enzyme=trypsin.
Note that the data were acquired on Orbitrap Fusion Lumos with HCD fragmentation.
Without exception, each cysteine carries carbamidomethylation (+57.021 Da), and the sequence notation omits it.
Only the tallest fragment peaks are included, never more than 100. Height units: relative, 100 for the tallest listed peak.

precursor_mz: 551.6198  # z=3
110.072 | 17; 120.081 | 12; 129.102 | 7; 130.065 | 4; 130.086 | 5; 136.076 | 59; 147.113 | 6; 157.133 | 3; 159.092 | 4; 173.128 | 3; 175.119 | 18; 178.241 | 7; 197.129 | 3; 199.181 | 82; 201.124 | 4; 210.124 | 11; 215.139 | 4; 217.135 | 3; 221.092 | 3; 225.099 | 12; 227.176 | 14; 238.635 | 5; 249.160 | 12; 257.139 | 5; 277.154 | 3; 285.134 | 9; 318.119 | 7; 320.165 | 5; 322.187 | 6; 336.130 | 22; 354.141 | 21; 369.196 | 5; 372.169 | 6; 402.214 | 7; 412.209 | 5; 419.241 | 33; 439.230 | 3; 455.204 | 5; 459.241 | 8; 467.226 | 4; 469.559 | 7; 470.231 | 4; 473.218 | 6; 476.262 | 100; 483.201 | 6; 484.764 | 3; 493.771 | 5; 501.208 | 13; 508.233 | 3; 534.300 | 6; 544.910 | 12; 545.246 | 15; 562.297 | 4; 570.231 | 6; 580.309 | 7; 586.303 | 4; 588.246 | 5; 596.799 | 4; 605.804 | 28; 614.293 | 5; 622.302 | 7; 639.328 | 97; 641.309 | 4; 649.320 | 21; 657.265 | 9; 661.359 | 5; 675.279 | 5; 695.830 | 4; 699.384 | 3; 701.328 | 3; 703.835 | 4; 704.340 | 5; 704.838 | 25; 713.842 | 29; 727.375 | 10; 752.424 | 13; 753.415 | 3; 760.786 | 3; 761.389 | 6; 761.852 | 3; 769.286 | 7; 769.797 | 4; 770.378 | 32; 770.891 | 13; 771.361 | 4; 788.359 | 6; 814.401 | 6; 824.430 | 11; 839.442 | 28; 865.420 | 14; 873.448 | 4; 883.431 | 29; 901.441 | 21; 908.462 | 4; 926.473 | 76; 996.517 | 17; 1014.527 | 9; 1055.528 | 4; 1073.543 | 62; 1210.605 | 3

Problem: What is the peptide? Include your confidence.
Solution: LIESHFSSLYGPFR
Chance of being right: 99%

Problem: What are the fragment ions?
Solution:
mz,ion
175.12,y1
322.19,y2
419.24,y3
210.12,y3++
476.26,y4
238.64,y4++
639.33,y5
320.17,y5++
839.44,y7
926.47,y8
1073.54,y9
1210.61,y10
605.80,y10++
649.32,y11++
713.84,y12++
770.38,y13++
227.18,b2
580.31,b5
727.38,b6
901.44,b8
1014.53,b9
402.21,y3-NH3
622.30,y5-NH3
908.46,y8-H2O
1055.53,y9-H2O
596.80,y10-H2O++
704.84,y12-H2O++
562.30,b5-H2O
883.43,b8-H2O
996.52,b9-H2O
199.18,a2
699.38,a6
873.45,a8
173.13,int. SL-CO
201.12,int. SL
221.09,int. YG
225.10,int. SH
249.16,int. LY-CO
257.14,int. HF-CO
277.15,int. LY
285.13,int. HF
336.13,int. ESH-H2O
354.14,int. ESH
372.17,int. SHF
467.23,int. IESH
501.21,int. ESHF
110.07,Imm-H
120.08,Imm-F
136.08,Imm-Y

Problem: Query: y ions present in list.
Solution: y1, y2, y3, y4, y5, y7, y8, y9, y10, y11, y12 and y13.

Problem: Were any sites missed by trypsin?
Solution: No missed cleavages.